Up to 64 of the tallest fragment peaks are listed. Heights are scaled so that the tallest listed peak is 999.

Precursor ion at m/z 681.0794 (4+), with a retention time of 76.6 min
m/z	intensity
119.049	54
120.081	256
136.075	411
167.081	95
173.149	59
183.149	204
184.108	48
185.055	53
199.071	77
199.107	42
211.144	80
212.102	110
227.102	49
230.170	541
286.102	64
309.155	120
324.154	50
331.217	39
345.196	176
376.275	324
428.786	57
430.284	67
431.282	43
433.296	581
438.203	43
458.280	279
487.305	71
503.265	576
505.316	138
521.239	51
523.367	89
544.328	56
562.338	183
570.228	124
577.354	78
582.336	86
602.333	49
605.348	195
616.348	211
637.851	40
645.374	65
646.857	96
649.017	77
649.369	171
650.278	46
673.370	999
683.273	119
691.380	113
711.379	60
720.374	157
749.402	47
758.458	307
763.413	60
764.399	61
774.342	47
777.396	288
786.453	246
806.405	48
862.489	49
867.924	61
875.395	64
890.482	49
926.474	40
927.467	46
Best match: [TMT6plex]-DLFNGLDS[Phospho]EEEK[TMT6plex]DGEEK[TMT6plex]
Match probability: 90%
Mods: a TMT 6/10/11-plex tag on the N-terminus, phosphorylation on S8, a TMT 6/10/11-plex tag on K12 and a TMT 6/10/11-plex tag on K17
Elemental formula: C105[13C]12H185N23[15N]3O45P
Calculated mass: 2720.3038 Da
Bonds covered: 10 of 16
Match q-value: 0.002
Source protein: LysM and putative peptidoglycan-binding domain-containing protein 1 (LYSMD1, Q96S90)
Protein positions: 92-108
Residues whose order the peaks leave open: N4-E9, G14-E15
Peak assignments: y4-H2O = 673.370 | tag ion = 230.170 | y1 = 376.275 | b2 = 458.280 | imm. F = 120.081 | y3-H2O = 616.348 | b3 = 605.348 | b1 = 345.196 | y2 = 505.316 | y4 = 691.380 | y7(2+) = 646.857 | y6(2+) = 582.336 | a3 = 577.354 | y2-H2O = 487.305 | a2 = 430.284 | y11-H3PO4(2+) = 867.924 | y8(2+) = 711.379 | EK[TMT6plex]D internal = 602.333 | y5 = 806.405 | y7-H2O(2+) = 637.851

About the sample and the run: The sample was sourced from Homo sapiens. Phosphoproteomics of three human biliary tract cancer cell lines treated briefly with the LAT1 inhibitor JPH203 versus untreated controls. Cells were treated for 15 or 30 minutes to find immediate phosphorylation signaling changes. Sample conditions: material: biliary tract cancer cells; strain: KKU-100; time: 15 min; extract: Fe(III)-IMAC phosphopeptide enrichment. The protein sample was treated with trypsin for digestion. Which instrument? Q Exactive.